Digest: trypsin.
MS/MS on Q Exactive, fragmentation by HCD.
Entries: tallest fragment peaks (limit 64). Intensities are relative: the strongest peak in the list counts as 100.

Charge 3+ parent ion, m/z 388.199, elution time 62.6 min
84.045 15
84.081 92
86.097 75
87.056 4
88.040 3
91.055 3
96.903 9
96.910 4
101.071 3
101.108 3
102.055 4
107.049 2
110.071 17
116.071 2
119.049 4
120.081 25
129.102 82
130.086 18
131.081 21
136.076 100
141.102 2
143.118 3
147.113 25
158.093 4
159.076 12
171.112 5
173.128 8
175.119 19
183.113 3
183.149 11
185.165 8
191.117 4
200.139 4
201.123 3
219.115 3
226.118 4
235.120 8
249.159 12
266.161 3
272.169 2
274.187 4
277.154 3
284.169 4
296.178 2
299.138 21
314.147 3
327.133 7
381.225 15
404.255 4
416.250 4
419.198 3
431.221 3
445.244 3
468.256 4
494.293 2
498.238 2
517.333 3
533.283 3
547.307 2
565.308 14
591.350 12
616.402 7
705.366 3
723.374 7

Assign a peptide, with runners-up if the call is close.
YYLGTPSPHK (99%)

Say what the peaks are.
[(84.08, "imm K-NH3"), (86.10, "imm L/I"), (101.11, "imm K"), (110.07, "imm H"), (129.10, "y1-H2O"), (130.09, "y1-NH3"), (131.08, "internal GT-CO"), (136.08, "imm Y"), (143.12, "internal LG-CO"), (147.11, "y1"), (159.08, "internal GT"), (171.11, "internal LG"), (191.12, "y3^2"), (226.12, "y4-NH3^2"), (235.12, "internal PH"), (249.16, "internal YL-CO"), (266.16, "y2-H2O"), (277.15, "internal YL"), (284.17, "y2"), (299.14, "a2"), (327.13, "b2"), (381.23, "y3"), (468.26, "y4"), (565.31, "y5"), (705.37, "y7-H2O"), (723.37, "y7")]

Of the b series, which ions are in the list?
b2.

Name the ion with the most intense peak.
m/z 136.076 = imm Y; the immonium ion of tyrosine.

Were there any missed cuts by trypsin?
Missed sites: 0.

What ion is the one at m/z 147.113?
That's y1 at m/z 147.113, in other words the last residue (K), charge 1+.